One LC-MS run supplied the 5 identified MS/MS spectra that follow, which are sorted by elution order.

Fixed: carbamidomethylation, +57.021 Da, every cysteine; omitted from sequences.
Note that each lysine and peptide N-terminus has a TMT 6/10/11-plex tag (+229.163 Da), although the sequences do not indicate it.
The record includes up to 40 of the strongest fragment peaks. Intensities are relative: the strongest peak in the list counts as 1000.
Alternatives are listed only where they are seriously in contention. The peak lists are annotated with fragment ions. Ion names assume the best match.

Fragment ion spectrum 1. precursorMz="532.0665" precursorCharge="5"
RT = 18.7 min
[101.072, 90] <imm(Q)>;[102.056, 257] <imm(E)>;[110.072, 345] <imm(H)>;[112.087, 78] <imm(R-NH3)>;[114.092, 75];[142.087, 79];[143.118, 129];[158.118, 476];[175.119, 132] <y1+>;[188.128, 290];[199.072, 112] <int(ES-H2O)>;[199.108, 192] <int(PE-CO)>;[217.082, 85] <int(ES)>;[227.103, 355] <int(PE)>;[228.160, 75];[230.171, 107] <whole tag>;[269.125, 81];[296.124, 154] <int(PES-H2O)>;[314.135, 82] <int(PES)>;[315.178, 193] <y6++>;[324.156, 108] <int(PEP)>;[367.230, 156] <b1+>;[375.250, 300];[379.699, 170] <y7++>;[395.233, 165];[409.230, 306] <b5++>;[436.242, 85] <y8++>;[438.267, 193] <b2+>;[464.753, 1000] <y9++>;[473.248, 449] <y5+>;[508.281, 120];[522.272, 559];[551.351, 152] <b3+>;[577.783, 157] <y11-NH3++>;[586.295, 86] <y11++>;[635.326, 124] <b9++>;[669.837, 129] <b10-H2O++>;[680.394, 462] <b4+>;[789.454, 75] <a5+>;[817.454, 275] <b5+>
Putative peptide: HALEHPEPESEQN(deam)GLERPGSGR, probability 0.90 / HALEHPEPESEQ(deam)NGLERPGSGR, probability 0.05

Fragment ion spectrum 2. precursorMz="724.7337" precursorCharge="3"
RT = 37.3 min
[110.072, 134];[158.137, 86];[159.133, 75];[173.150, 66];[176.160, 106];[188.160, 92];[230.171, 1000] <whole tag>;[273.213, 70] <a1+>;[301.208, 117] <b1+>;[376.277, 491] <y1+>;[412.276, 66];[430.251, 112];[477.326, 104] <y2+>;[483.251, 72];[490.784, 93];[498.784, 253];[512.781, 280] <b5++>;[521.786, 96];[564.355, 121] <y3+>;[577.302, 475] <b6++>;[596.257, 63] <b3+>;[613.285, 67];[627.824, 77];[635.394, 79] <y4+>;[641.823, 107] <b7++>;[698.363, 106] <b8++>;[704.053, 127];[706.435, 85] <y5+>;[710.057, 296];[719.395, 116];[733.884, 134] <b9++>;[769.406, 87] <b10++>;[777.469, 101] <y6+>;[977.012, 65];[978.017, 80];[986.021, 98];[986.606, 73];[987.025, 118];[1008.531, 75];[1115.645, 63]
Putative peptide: AEQAKEEIAAASTK + a calcium ion in place of two protons (+37.947 Da) (site open), probability 0.90

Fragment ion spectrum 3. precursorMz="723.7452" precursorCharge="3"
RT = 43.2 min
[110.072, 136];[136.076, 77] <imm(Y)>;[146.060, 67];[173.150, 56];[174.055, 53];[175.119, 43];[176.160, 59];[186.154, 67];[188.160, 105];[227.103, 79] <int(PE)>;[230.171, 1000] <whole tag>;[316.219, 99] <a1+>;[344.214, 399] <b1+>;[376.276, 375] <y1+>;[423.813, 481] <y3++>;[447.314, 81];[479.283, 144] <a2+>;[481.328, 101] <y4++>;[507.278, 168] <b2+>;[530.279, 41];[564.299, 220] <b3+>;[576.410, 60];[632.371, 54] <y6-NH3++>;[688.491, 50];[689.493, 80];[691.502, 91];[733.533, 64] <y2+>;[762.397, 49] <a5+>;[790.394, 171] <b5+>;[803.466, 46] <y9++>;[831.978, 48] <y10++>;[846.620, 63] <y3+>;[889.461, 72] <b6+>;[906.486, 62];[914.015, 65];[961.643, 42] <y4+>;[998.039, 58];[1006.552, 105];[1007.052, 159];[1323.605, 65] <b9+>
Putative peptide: NYGPEVW(kyn)EDIKK, probability 0.90

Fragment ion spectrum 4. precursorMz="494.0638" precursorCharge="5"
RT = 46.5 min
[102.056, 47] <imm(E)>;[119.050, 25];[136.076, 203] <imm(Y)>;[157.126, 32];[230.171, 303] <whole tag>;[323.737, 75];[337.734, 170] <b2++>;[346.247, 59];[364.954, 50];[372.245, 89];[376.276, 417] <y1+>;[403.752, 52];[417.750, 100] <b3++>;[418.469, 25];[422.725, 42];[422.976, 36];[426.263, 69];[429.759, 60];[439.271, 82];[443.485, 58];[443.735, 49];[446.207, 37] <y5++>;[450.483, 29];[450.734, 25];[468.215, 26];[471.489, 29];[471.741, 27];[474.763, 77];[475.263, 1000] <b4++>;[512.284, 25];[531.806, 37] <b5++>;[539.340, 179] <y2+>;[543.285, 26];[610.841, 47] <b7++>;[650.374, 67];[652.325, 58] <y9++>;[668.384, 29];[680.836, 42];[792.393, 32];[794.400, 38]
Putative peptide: SKCDITGLIEGQEYK + a calcium ion in place of two protons (+37.947 Da) (site open), probability 0.90

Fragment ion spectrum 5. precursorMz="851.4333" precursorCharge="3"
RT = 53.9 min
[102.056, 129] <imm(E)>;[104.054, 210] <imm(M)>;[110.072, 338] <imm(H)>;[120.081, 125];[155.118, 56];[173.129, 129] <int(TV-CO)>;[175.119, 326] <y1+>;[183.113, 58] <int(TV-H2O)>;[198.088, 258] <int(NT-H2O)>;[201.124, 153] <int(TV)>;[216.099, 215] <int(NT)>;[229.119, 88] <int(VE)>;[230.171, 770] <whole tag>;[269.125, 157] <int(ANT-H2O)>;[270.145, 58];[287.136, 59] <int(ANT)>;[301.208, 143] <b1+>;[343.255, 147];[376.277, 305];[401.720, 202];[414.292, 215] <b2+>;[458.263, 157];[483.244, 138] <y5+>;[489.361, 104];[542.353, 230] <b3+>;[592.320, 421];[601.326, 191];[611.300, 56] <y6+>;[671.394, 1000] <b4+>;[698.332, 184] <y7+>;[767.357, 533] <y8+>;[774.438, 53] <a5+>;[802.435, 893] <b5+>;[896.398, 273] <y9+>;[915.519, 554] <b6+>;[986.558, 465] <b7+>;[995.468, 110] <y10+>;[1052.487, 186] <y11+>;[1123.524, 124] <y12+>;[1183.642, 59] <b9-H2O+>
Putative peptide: ALQEMLANTVEAGVES(-h2o)SQGGGHR, probability 0.85 / ALQEMLANTVEAGVESS(-h2o)QGGGHR, probability 0.05

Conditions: Biological source: Mus musculus. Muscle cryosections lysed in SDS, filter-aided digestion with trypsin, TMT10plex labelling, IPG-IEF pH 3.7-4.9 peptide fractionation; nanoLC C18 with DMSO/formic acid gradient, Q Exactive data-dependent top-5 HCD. Sample conditions: strain: C57BL/6 background; material: tibialis anterior muscle; health: mixed: healthy and Duchenne muscular dystrophy models; time: 80 weeks of age; multiplexed genotypes: wild type, mdx, mdx52 (3 mice each); fraction: IEF fraction 66. Protease used: trypsin. Acquisition details: instrument Q Exactive, fragmentation HCD.